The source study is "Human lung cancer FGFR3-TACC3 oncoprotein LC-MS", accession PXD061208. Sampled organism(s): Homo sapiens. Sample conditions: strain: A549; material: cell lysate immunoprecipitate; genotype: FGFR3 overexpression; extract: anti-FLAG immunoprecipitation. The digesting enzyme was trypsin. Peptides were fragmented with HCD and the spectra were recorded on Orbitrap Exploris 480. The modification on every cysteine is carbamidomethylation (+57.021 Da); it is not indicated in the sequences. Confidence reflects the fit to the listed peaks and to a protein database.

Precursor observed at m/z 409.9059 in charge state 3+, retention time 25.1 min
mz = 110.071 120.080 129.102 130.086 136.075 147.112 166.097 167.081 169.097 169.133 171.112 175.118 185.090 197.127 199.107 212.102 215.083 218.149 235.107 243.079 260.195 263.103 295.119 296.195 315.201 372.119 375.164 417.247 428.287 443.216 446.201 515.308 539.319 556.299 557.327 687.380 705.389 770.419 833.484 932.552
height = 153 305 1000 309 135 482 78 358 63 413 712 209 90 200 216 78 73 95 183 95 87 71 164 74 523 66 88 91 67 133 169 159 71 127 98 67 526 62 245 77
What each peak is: 147.112 (y1 +K); 260.195 (y2 +L); 705.389 (y6); 833.484 (y7 +K); 417.247 (y7 2+); 932.552 (y8 +V); 515.308 (y9 2+ +P); 199.107 (b2 +PT); 129.102 (y1-H2O); 130.086 (y1-NH3); 171.112 (a2); 375.164 (int. PNY); 446.201 (int. PNYA); 136.075 (immonium Y)
Candidate: PTPVKPNYALK
Confidence: 99%
Molecular formula: C58H94N14O15
Monoisotopic mass: 1226.7023 Da
Precursor mass error: -5.2 ppm
Explained intensity: 52%
Backbone bonds with an ion: 6 of 10
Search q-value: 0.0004
From protein: WD repeat-containing protein 5 (WDR5, P61964)
Position in protein: 28-38
Organism: Homo sapiens
Precursor neutral mass: 1226.696 Da